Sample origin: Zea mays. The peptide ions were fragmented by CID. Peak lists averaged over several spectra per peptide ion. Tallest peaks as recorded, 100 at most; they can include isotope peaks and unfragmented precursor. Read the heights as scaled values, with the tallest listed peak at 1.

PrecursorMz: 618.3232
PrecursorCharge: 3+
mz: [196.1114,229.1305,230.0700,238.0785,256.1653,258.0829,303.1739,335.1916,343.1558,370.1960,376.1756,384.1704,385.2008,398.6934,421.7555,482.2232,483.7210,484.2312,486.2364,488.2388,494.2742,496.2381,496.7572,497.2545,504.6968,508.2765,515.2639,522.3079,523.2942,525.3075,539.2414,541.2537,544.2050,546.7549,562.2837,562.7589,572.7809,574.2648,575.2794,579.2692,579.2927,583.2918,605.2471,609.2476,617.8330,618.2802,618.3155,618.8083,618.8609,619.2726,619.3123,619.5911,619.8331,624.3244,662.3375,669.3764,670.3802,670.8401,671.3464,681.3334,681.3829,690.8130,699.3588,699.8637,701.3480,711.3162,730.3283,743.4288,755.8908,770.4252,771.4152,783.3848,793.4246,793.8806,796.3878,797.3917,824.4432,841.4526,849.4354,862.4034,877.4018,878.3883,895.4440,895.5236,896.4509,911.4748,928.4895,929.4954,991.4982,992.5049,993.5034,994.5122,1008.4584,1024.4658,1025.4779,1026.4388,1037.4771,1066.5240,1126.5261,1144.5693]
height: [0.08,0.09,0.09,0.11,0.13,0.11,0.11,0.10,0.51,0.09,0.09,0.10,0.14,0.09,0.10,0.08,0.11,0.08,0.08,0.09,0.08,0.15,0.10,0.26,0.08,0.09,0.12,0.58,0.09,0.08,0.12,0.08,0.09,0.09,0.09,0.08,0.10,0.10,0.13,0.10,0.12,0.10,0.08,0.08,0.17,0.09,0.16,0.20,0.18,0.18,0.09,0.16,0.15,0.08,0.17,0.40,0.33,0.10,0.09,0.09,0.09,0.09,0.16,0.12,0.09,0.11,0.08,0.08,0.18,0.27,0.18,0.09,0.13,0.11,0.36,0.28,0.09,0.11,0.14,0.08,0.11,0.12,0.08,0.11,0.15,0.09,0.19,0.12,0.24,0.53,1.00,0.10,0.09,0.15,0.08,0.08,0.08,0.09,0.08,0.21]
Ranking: {"IDNLGPVDTSATFPIHR": "99%"}
PTMs: none | Theoretical neutral mass: 1851.9479 Da | Intensity explained: 32% | Bond coverage: 10 of 16 | From protein: ATP synthase subunit beta, chloroplastic (atpB, P00827) | Position in protein: 118-134 | Species: Zea mays | Stretches of unproven order: I1-N3, P6-V7, P14-R17
Fragment ions: y4 (522.31); y5 (669.38); y5^2+ (335.19); y6 (770.43); y7 (841.45); y8 (928.49); y9^2+ (515.26); y10 (1144.57); y10^2+ (572.78); y12^2+ (670.84); y13^2+ (699.36); y14^2+ (755.89); b3 (343.16); y7-NH3 (824.44); y8-NH3 (911.47); y10-H2O (1126.53); y12-NH3^2+ (662.34); b5-NH3 (496.24); b11-NH3 (1066.52); precursor^3+ (618.32); y5 isotope (670.38); y12^2+ isotope (671.35); y13^2+ isotope (699.86); y6 isotope (771.42); y8 isotope (929.50)